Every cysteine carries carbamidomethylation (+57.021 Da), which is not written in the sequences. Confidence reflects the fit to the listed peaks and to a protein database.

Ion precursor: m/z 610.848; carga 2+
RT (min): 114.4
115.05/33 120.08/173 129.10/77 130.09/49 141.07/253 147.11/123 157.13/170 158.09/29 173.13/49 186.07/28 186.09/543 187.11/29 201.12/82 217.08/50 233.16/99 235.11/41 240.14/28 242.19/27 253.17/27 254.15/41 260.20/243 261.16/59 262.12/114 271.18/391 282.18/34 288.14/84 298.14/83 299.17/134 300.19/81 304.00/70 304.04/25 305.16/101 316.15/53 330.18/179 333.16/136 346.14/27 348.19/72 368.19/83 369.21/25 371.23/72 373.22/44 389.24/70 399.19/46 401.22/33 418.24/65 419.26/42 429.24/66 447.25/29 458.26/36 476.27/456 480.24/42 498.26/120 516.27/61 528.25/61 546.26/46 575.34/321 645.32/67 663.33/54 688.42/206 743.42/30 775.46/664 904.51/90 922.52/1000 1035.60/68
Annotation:
115.05 → b2
120.08 → imm(F)
129.10 → y1-18
130.09 → y1-17
147.11 → y1
158.09 → a3
173.13 → internal SI-28
186.09 → b3
187.11 → internal VS
201.12 → internal SI
217.08 → internal SE
233.16 → internal IF-28
235.11 → internal FS
242.19 → y2-18
260.20 → y2
261.16 → internal IF
271.18 → a4
282.18 → internal SIV-18
298.14 → internal VSE-18
299.17 → b4
300.19 → internal SIV
316.15 → internal VSE
330.18 → internal IFS-18
348.19 → internal IFS
371.23 → y3-18
389.24 → y3
429.24 → internal IVSE
458.26 → y4-18
476.27 → y4
575.34 → y5
688.42 → y6
775.46 → y7
904.51 → y8-18
922.52 → y8
1035.60 → y9
Shortlist:
1) GGAIFSIVSELK - 99%
Modified residues: none
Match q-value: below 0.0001
Order not fixed by the main ion series: none

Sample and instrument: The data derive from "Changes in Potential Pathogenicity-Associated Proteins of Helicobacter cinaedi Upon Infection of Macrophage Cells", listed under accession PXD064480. organism=Helicobacter cinaedi CCUG 18818 = ATCC BAA-847. Conditions of this sample: strain: ATCC BAA-847. Digest: trypsin. The experiment used Q Exactive HF as its mass spectrometer.